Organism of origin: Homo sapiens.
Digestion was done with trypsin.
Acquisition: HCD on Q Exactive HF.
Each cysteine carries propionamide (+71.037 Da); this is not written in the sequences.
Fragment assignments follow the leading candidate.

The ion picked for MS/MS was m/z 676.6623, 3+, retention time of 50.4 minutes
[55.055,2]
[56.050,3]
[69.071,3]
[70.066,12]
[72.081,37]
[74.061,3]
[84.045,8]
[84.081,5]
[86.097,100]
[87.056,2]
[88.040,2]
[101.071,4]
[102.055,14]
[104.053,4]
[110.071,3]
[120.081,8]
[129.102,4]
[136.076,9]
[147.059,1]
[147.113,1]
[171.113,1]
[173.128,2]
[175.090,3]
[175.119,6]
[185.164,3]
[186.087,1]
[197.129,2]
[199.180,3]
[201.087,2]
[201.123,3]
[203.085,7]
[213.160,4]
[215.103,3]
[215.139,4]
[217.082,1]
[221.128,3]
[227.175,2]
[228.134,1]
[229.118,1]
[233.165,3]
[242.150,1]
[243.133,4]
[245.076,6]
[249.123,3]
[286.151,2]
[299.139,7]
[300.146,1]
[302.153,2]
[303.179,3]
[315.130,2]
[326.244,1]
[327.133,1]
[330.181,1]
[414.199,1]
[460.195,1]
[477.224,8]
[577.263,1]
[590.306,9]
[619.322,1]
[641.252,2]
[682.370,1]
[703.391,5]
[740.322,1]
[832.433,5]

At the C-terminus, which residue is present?
R, that is, arginine.

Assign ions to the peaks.
175.119: y1 +R
303.179: y2 +Q
477.224: y3 +C
590.306: y4 +L
703.391: y5 +L
832.433: y6 +E
327.133: b2 +YY
641.252: b6
740.322: b7 +V
286.151: y2-NH3
460.195: y3-NH3
299.139: a2
186.087: int. GGA
199.180: int. LL-CO
201.087: int. AE
201.123: int. EV-CO
215.103: int. VD
215.139: int. EI-CO
217.082: int. DE-CO
227.175: int. LL
229.118: int. EV
243.133: int. EI
245.076: int. DE
315.130: int. GGAE
72.081: immonium V
84.045: immonium E-H2O
86.097: immonium L/I
88.040: immonium D
101.071: immonium Q
102.055: immonium E
136.076: immonium Y

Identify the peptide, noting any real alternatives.
YYGGAEVVDEIELLCQR
Conf.: confident

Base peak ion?
Assignment for m/z 86.097: immonium L/I, i.e. the immonium ion of leucine or isoleucine.

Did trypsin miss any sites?
Missed cleavages: none.